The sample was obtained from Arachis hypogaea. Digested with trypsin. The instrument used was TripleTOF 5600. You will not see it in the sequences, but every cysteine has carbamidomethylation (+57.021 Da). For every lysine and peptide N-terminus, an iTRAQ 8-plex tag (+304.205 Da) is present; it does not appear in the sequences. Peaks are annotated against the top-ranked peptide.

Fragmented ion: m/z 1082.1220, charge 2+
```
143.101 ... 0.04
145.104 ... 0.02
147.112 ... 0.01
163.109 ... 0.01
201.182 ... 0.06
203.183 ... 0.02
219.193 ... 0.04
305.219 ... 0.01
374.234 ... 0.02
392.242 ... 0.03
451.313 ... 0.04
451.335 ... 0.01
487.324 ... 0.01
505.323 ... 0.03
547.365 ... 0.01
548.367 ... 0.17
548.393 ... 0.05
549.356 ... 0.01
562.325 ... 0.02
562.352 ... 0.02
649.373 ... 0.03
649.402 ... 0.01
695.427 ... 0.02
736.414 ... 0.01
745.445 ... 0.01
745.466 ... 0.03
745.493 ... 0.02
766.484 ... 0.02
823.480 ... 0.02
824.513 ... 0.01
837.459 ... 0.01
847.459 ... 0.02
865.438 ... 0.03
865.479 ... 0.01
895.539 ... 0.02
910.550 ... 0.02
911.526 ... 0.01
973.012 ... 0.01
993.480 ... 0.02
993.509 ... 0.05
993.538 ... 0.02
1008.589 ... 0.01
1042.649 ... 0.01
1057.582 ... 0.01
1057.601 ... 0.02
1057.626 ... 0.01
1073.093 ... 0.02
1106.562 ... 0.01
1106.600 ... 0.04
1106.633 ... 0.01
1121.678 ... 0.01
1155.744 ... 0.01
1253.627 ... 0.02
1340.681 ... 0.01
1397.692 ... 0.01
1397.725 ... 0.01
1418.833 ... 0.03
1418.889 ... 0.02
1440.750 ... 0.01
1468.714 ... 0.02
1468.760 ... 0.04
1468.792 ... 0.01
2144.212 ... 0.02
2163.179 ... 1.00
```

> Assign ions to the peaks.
{"2163.179": "prec", "548.367": "y2", "993.509": "b7", "1106.600": "b8", "451.313": "y1", "1468.760": "b12", "392.242": "b1", "865.438": "b6", "505.323": "b2", "649.373": "b4", "695.427": "y3", "1073.093": "prec-H2O 2+", "562.352": "b3", "1057.601": "y7", "823.480": "y5", "766.484": "y4", "847.459": "b6-H2O", "837.459": "a6", "1397.725": "b11", "1340.681": "b10", "736.414": "b5", "1440.750": "a12", "487.324": "b2-H2O"}

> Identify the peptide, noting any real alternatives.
{"SLGSSEQIFSGAFPK": 0.99}

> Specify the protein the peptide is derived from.
Alpha-mannosidase (Ahy_A08g041172, A0A445C1T6), residues 227 to 241.

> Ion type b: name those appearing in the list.
b1, b2, b3, b4, b5, b6, b7, b8, b10, b11 and b12.